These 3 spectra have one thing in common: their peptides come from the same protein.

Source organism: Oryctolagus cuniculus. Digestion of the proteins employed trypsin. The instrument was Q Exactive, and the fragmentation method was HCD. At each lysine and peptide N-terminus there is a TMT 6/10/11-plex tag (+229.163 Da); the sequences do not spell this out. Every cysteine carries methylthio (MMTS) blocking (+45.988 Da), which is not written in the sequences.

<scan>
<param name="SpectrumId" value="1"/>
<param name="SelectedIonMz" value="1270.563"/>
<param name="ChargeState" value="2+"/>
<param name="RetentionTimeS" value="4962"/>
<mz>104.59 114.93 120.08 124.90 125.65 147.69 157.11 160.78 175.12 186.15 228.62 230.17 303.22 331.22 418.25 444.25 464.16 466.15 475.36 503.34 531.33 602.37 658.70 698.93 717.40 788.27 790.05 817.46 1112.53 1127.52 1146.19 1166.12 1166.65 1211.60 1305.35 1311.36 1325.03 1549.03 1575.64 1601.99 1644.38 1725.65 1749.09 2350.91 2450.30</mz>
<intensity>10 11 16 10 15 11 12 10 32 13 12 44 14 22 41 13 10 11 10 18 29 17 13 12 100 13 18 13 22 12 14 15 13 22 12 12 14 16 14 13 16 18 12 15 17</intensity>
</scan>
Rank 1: TSLADVCFVEEQNNVYCER, probability 99%
Annotation:
717.40  b_5
230.17  intact tag
418.25  b_2
175.12  y_1
531.33  b_3
1112.53  b_8
331.22  b_1
1211.60  b_9
503.34  a_3
602.37  b_4
120.08  Imm-F
303.22  a_1
1575.64  y_12
157.11  y_1-H2O

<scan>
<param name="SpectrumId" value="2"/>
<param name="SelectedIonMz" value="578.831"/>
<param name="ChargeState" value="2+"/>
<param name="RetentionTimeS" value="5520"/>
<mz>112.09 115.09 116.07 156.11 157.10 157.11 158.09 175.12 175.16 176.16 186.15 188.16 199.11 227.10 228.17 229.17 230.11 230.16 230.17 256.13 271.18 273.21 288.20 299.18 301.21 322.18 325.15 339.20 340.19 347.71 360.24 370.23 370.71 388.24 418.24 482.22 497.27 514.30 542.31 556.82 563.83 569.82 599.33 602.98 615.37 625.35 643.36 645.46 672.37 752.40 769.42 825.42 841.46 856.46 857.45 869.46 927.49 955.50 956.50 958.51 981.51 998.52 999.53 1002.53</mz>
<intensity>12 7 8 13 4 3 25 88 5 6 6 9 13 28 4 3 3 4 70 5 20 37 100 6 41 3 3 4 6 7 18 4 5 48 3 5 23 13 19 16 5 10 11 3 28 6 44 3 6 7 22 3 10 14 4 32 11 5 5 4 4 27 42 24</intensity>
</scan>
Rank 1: ASPGTPELR, probability 99%
Annotation:
288.20  y_2
175.12  y_1
230.17  intact tag
388.24  b_2
643.36  b_5
301.21  b_1
273.21  a_1
869.46  b_7
615.37  a_5
227.10  PE internal
158.09  y_1-NH3
497.27  y_4-NH3
769.42  y_7
271.18  y_2-NH3
542.31  b_4
360.24  a_2
856.46  y_8
199.11  TP internal
514.30  y_4
112.09  Imm-R-NH3
841.46  a_7
569.82  precursor-H2O 2+
752.40  y_7-NH3
625.35  b_5-H2O
672.37  y_6
340.19  PEL internal
482.22  PGTPE internal
256.13  PGT internal
370.23  b_2-H2O
157.11  y_1-H2O

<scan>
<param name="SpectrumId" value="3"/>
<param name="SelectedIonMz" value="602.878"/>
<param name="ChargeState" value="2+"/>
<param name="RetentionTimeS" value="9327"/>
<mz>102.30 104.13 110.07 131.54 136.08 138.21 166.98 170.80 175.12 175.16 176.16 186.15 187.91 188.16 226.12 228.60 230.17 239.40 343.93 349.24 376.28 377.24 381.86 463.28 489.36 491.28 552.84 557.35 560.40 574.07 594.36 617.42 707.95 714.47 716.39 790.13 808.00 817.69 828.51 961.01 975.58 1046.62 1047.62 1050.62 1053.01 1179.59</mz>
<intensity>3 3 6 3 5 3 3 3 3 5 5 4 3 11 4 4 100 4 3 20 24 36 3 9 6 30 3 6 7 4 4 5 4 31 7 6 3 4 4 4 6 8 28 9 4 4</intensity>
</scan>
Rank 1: FNPGALK, probability 99%
Annotation:
230.17  intact tag
377.24  b_1
714.47  y_5
491.28  b_2
376.28  y_1
349.24  a_1
463.28  a_2
716.39  b_5
560.40  y_3
489.36  y_2
617.42  y_4
226.12  PGA internal
828.51  y_6
594.36  precursor-NH3 2+

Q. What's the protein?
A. LIM domain binding 3 (LDB3, A0A5F9D453).

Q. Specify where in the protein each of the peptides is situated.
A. ASPGTPELR (121-129), FNPGALK (221-227), TSLADVCFVEEQNNVYCER (623-641).

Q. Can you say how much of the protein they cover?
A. covered=35; length=768 residues; coverage=5%